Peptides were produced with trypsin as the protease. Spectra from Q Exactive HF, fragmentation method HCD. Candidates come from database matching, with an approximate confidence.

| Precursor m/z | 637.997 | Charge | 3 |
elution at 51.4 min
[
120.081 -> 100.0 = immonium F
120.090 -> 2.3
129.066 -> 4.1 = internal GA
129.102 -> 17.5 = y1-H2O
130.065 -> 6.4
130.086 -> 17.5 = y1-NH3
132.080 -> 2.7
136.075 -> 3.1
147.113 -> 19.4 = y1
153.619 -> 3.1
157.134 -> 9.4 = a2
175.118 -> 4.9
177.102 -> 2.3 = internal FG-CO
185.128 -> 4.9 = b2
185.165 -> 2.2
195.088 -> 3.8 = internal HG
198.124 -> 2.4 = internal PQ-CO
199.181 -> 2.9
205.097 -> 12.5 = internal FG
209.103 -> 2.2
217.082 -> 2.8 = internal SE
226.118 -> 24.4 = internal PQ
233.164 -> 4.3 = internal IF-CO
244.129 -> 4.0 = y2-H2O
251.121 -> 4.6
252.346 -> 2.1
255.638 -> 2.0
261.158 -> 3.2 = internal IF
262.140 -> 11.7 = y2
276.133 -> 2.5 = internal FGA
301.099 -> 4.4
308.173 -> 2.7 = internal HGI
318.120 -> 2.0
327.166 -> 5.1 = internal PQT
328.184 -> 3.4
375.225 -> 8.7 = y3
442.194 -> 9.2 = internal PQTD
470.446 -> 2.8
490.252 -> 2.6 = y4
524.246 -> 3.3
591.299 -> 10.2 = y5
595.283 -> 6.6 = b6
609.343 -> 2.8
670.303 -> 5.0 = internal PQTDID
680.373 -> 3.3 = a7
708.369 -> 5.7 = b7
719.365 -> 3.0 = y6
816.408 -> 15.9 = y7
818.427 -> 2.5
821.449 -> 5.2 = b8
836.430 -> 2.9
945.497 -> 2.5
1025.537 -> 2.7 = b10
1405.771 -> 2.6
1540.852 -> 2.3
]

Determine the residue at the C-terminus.
Lysine, symbol K.

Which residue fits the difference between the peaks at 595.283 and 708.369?
Measured gap 113.086 versus residue mass 113.084: a match to leucine or isoleucine (L/I).

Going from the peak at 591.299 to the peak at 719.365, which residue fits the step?
The gap comes to 128.066. The residue that fits is glutamine (Q), residue mass 128.059.

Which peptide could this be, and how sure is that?
ALSEHGIIFGAPQTDIDK, probability 99%